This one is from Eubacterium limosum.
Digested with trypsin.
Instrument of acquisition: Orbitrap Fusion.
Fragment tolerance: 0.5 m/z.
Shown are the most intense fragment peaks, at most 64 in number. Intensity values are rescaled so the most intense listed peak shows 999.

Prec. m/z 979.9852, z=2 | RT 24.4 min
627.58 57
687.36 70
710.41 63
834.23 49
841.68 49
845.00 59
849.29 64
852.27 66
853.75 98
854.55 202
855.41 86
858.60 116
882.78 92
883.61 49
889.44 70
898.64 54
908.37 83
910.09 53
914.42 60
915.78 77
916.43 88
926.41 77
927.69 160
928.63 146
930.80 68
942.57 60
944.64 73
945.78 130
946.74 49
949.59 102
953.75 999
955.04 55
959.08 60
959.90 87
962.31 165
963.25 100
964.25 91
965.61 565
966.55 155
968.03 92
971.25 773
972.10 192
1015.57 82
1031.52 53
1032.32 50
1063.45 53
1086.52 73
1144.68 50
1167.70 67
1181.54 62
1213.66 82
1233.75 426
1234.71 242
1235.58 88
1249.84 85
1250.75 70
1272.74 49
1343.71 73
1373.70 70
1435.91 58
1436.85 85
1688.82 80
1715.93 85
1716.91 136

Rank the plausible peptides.
EKEHGEYATNIAMQLPK
Confidence: 99%

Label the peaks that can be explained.
687.36 y6, 710.41 b6, 858.60 b15++, 914.42 y8, 916.43 a8, 926.41 b8-H2O, 971.25 precursor-H2O++, 1015.57 y9, 1086.52 y10, 1249.84 y11, 1250.75 y11 13C, 1272.74 b11, 1343.71 b12, 1435.91 y13, 1715.93 b15

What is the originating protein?
Arginine--tRNA ligase (argS, A0ABT5USR9), residues 44 to 60.